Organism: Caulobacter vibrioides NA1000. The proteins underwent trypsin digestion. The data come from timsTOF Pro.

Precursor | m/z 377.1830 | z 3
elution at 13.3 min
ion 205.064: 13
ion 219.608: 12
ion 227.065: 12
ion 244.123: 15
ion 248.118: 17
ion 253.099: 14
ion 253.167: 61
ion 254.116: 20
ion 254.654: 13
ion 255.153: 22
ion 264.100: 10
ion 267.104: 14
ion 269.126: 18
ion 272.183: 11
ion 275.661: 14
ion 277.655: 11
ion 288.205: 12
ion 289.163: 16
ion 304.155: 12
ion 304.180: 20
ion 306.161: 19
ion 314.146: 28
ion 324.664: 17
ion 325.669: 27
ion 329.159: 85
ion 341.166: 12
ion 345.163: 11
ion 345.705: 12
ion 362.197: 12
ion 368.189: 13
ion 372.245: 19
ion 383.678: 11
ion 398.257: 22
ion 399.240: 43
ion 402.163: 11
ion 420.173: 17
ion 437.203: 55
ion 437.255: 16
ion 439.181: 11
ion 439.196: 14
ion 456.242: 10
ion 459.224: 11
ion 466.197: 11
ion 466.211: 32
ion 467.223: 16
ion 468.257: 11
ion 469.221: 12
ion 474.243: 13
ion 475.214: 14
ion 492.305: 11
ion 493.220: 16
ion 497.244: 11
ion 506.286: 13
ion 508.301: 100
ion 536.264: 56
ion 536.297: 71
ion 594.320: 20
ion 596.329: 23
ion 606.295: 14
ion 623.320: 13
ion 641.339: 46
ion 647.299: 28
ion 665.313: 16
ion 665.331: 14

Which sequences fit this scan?
- RGN[Deamidated]HQVMMR [0.85]
- RGNHQ[Deamidated]VMMR [0.10]

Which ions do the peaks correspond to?
| m/z | ion |
|---|---|
| 306.161 | y2 |
| 437.203 | y3 |
| 536.264 | y4 |
| 329.159 | b3 |
| 466.211 | b4 |
| 420.173 | y3-NH3 |
| 647.299 | y5-NH3 |

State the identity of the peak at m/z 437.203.
What appears at m/z 437.203 is y3, namely the last 3 residues (MMR), charge 1+.

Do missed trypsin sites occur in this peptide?
Yes, 1; the enzyme did not cut after R1.